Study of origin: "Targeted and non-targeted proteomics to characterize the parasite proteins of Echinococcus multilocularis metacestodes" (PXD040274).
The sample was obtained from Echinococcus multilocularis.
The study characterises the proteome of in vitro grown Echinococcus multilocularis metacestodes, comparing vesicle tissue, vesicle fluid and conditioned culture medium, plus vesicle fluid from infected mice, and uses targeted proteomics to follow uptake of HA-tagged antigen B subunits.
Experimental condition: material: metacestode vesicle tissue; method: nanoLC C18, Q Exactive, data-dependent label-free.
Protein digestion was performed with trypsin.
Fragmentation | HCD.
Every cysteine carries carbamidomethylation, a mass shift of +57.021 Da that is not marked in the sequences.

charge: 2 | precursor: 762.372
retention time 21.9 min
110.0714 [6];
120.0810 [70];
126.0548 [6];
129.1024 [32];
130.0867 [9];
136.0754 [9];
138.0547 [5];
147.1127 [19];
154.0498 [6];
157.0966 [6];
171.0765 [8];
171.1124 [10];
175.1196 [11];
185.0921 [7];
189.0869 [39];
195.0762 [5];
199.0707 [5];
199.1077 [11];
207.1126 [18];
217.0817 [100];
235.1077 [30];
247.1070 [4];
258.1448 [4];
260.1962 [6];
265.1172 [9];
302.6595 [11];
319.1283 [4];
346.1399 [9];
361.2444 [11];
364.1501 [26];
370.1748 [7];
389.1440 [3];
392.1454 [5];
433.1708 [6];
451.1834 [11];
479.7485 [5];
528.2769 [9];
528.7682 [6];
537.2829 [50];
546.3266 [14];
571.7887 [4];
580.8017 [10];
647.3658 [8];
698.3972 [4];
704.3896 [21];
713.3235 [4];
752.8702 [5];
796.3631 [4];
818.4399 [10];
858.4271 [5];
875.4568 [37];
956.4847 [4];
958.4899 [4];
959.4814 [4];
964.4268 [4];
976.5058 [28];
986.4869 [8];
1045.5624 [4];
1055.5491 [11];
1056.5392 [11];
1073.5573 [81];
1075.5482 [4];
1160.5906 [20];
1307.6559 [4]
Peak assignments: imm. F 120.0810 | y1-H2O+ 129.1024 | y1-NH3+ 130.0867 | y1+ 147.1127 | int(SP-CO) 157.0966 | int(PT-CO) 171.1124 | int(SP) 185.0921 | a2+ 189.0869 | b2-H2O+ 199.0707 | int(PT) 199.1077 | int(FS-CO) 207.1126 | b2+ 217.0817 | int(FS) 235.1077 | y2+ 260.1962 | b3-H2O+ 346.1399 | y3+ 361.2444 | b3+ 364.1501 | int(PTGN) 370.1748 | b4-H2O+ 433.1708 | b4+ 451.1834 | y10-H2O++ 479.7485 | y11-H2O++ 528.2769 | y11-NH3++ 528.7682 | y11++ 537.2829 | y5+ 546.3266 | y12-H2O++ 571.7887 | y12++ 580.8017 | y6+ 647.3658 | y7+ 704.3896 | y8+ 818.4399 | y9-NH3+ 858.4271 | y9+ 875.4568 | y10-H2O+ 958.4899 | y10-NH3+ 959.4814 | y10+ 976.5058 | y11-H2O+ 1055.5491 | y11-NH3+ 1056.5392 | y11+ 1073.5573 | y12+ 1160.5906 | y13+ 1307.6559
Ranking:
#1 SEFSPTGNGTGQTLK - 99%
Modified residues: none
Intensity explained: 85%
Bonds covered: 12 of 14
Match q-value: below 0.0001
Protein: Dystrophins A:C:F:G:H (EmuJ_000067800, A0A087VXD5)
Position in protein: 2532-2546
Species: Echinococcus multilocularis
Observed mass: 1522.729 Da
Order not fixed by the main ion series: S1-E2, G11-Q12